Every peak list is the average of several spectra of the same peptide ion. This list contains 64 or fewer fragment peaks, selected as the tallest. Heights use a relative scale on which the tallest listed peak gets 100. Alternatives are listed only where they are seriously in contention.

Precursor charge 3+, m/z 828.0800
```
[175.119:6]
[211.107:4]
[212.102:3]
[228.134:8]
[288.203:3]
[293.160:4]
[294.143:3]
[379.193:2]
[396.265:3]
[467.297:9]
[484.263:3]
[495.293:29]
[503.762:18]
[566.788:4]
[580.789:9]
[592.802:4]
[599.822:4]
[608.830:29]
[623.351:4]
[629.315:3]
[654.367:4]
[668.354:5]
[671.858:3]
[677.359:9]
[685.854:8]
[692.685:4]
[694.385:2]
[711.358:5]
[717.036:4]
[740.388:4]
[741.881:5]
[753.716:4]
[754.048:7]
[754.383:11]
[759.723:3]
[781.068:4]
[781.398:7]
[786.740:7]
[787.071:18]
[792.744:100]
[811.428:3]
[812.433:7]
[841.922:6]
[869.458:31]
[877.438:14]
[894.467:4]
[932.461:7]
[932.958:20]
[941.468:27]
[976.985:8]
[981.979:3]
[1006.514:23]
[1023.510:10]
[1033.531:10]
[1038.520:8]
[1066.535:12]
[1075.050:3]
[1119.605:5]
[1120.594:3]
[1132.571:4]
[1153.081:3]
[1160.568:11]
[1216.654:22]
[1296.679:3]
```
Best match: [+42.0106]-VQM[+15.9949]LAQAAEEHPLHGGTGIAHTR 0.99
Modified residues: acetylation on the N-terminus and oxidation on M3
Molecular formula: C105H168N34O34S
Calculated mass: 2481.2183 Da
Protein: Glutamine--fructose-6-phosphate aminotransferase [isomerizing] (glmS, P17169)
Protein's organism: Escherichia coli
Stretches of unproven order: V1-M3, A8-E9, G16-T17, G18-I19, A20-T22
Interpreted peaks: 175.119 (y1 +R); 484.263 (y4 +AHT); 654.367 (y6 +GI); 812.433 (y8 +GT); 869.458 (y9 +G); 1006.514 (y10 +H); 503.762 (y10++); 1119.605 (y11 +L); 1216.654 (y12 +P); 608.830 (y12++); 677.359 (y13++ +H); 741.881 (y14++ +E); 841.922 (y16++ +AE); 877.438 (y17++ +A); 941.468 (y18++ +Q); 976.985 (y19++ +A); 1033.531 (y20++ +L); 599.822 (y12-H2O++); 668.354 (y13-H2O++); 932.461 (y18-H2O++); 932.958 (y18-NH3++); 1120.594 (y11 isotope)

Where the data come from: Origin (species): Escherichia coli. Fragmented by HCD.